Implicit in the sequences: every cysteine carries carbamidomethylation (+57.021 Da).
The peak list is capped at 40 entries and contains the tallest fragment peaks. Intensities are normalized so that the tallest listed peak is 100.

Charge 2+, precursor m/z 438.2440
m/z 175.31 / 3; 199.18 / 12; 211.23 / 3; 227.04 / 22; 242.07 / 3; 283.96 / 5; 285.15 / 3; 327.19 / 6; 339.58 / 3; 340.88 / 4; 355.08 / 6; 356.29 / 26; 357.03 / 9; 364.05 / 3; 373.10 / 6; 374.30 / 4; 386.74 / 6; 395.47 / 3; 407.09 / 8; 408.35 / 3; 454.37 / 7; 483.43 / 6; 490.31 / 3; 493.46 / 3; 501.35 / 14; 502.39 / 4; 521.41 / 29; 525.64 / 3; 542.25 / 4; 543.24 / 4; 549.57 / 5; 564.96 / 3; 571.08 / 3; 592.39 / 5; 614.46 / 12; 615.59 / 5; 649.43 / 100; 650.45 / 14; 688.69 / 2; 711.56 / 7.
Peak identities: y6 at 649.43, y4 at 521.41, b2 at 227.04, y6 iso1 at 650.45, a2 at 199.18, b5 at 454.37, y5 at 592.39, y1 at 175.31
Interpretation: LLGAVSCR (confident, 99%)
Elemental formula: C36H66N12O11S
Precursor error: +4.5 ppm
Intensity explained: 52%
Backbone bonds with an ion: 5 of 7
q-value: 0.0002
From protein: G-protein coupled receptor 37-like 1 (GPR37L1, Q17QD8)
Protein positions: 197-204
Organism: Bos taurus

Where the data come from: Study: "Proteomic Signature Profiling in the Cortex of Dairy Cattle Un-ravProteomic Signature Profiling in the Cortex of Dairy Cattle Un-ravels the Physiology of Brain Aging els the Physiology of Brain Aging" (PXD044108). The material is from Bos taurus. Experimental condition: material: brain cortex; health: healthy; treatment: aged (16-24 years). Proteolysis was carried out with trypsin. The spectra come from LTQ Orbitrap, and fragmentation was by CID. The fragment scans are low resolution (about ±0.5 m/z).